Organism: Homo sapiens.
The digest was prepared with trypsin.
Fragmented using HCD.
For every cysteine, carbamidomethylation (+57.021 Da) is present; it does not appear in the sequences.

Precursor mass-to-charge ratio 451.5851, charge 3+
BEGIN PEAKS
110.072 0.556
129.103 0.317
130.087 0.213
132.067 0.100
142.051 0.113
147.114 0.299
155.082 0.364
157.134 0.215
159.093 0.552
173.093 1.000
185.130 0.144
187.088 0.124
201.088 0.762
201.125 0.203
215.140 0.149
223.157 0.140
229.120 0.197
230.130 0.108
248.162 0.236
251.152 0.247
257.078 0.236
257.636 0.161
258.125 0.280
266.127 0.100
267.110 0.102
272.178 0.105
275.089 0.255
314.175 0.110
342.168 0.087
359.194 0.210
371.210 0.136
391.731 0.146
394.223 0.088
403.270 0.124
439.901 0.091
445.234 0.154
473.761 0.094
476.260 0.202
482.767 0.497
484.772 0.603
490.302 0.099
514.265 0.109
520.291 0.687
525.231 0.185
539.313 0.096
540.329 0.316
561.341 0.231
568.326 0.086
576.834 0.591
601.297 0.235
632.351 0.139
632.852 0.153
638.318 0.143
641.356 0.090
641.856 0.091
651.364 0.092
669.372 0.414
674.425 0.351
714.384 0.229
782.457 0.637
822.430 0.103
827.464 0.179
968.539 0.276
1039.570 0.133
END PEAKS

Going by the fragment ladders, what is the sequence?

The neutral mass calculated from the precursor m/z 451.5851 and charge 3+ is 1351.733 Da.

y series, read from the C-terminus, beginning at water plus a proton (19.018):
y1 147.114: +128.096 = K
y3 403.270: +256.156 = tentatively K + Q, order unknown
y4 540.329: +137.059 = H
y5 669.372: +129.043 = E
y6 782.457: +113.085 = L/I
y7 968.539: +186.082 = W
y8 1039.570: +71.031 = A
Remaining mass between the last y ion and MH+: 313.17 = a gap, not read here

The b-ion series, read from the N-terminus, with a start of 1.007 (one proton):
b2 201.088: +200.081 = tentatively A + E, order unknown
b3 314.175: +113.087 = L/I

From these steps alone: [gap 200.081]LAWLEH[gap 256.156]K. I and L are not distinguished.

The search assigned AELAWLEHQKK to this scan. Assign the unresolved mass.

200.081: AE, 200.080 by calculation
256.156: QK, 256.154 by calculation
Calculated mass 1351.725 Da; observed 1351.733 Da.

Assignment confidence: secure
Ions assigned: 173.093 a2 | 201.088 b2 | 520.291 y8^2 | 782.457 y6 | 484.772 y7^2 | 576.834 y9^2 | 110.072 imm. H | 159.093 imm. W | 669.372 y5 | 129.103 y1-H2O | 540.329 y4 | 147.114 y1 | 258.125 internal AW | 968.539 y7 | 157.134 internal LA-CO | 130.087 y1-NH3 | 476.260 y7-NH3^2 | 632.852 y10-H2O^2 M+1 | 391.731 y6^2 | 185.130 internal LA | 632.351 y10-H2O^2 | 371.210 internal LAW | 1039.570 y8 | 403.270 y3 | 314.175 b3 | 230.130 internal AW-CO | 267.110 internal EH | 266.127 internal HQ | 651.364 y5-H2O | 641.856 y10^2 M+1 | 641.356 y10^2 | 394.223 internal HQK | 568.326 y9-NH3^2